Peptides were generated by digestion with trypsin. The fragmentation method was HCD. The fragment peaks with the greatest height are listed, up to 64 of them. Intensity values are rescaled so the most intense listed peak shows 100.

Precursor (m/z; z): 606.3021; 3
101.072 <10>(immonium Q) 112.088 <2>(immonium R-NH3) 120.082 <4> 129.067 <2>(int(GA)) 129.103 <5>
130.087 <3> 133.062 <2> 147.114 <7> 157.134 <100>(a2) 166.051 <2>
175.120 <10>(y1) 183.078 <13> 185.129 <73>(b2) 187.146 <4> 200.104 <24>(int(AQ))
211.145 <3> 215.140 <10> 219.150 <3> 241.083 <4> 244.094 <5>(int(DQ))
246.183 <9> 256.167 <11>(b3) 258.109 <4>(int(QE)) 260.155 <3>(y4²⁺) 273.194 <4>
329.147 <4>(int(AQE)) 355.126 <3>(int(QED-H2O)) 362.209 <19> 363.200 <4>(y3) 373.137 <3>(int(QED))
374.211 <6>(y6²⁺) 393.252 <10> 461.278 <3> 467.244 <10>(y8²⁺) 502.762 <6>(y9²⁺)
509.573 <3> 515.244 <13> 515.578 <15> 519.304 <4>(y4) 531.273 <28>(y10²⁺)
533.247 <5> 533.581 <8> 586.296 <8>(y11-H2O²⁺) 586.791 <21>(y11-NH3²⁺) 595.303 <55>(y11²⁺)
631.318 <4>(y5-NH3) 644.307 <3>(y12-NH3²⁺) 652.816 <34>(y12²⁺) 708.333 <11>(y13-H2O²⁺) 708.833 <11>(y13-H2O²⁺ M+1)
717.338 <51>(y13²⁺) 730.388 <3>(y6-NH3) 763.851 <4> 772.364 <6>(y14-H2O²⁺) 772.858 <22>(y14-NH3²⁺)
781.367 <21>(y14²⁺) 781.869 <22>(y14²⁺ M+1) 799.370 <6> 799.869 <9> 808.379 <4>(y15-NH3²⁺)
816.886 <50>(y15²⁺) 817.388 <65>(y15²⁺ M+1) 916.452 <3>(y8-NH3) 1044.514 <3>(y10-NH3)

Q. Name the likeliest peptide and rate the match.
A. ALAQEDQGAGEVERTSR, probability 99%

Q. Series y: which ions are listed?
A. y1, y3, y4, y6, y8, y9, y10, y11, y12, y13, y14 and y15.

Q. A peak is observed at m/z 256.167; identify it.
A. The ion at m/z 256.167 is b3, corresponding to the first 3 residues (ALA), charge 1+.